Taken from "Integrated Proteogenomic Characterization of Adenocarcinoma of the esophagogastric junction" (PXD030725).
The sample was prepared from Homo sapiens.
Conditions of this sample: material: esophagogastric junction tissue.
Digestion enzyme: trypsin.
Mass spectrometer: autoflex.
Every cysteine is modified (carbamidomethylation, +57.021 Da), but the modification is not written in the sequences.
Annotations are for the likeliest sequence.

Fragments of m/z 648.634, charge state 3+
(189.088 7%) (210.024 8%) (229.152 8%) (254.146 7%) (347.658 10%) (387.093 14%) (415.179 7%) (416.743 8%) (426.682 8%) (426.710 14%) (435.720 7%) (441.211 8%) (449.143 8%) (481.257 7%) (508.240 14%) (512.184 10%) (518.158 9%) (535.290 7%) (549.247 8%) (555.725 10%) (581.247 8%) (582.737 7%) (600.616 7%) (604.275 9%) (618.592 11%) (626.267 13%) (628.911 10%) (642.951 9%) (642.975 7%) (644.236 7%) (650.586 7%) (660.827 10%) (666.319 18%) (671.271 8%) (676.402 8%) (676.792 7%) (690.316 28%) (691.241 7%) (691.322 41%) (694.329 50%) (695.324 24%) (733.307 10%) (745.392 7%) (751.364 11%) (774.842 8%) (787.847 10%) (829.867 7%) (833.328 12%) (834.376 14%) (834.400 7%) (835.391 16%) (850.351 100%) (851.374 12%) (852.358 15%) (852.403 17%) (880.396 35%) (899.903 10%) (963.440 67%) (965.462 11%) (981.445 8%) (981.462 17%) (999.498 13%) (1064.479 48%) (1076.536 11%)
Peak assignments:
y5+ 690.316
y6+ 850.351
y7+ 963.440
y8+ 1064.479
b5+ 694.329
b6+ 880.396
b7+ 981.462
y6-NH3+ 833.328
b8-H2O+ 1076.536
b10-NH3++ 676.792
precursor-NH3+++ 642.951
internal HEQW 581.247
Proposed peptide: IHEQWWTICDQNWK 90%
Molecular formula: C89H122N24O24S
Calculated mass: 1942.8785 Da
Backbone bonds with an ion: 5 of 13
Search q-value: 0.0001
Organism: Homo sapiens
Precursor neutral mass: 1942.880 Da
Order not shown by the fragments: I1-W5, D10-K14